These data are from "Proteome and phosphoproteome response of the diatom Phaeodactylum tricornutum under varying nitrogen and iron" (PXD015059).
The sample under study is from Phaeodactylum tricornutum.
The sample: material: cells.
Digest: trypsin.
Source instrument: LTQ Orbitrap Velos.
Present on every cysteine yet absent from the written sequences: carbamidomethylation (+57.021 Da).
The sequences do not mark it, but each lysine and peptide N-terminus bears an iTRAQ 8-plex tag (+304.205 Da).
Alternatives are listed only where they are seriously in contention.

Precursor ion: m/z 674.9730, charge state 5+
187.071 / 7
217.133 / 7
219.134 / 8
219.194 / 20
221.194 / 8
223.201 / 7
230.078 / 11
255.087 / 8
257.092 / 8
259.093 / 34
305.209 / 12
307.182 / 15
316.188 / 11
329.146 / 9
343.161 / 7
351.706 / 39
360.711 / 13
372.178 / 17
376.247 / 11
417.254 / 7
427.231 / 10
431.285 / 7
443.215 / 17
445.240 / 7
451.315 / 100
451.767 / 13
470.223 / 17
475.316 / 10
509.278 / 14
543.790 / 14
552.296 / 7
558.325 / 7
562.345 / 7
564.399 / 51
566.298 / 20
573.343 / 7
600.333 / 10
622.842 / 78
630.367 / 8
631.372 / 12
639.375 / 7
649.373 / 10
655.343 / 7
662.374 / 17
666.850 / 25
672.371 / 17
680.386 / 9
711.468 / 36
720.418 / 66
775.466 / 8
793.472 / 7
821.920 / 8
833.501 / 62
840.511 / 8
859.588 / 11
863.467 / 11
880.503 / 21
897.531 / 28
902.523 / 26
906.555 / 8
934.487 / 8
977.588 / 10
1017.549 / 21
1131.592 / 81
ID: AVSSALPFLSINPTSGVDLDNAGEFLK
Probability correct: 90%
Elemental formula: C138[13C]14H244N36[15N]2O47; Calculated mass: 3369.8281 Da; Species: Phaeodactylum tricornutum
What each peak is: whole tag at 305.209, int(LDN) at 343.161, b1 at 376.247, int(VDLD) at 443.215, int(PFLS) at 445.240, y1 at 451.315, b2 at 475.316, int(PFLSI) at 558.325, b3 at 562.345, y2 at 564.399, b4-H2O at 631.372, b4 at 649.373, int(PFLSIN) at 672.371, y3 at 711.468, b5 at 720.418, b6 at 833.501, y4 at 840.511, y5-NH3 at 880.503, y5 at 897.531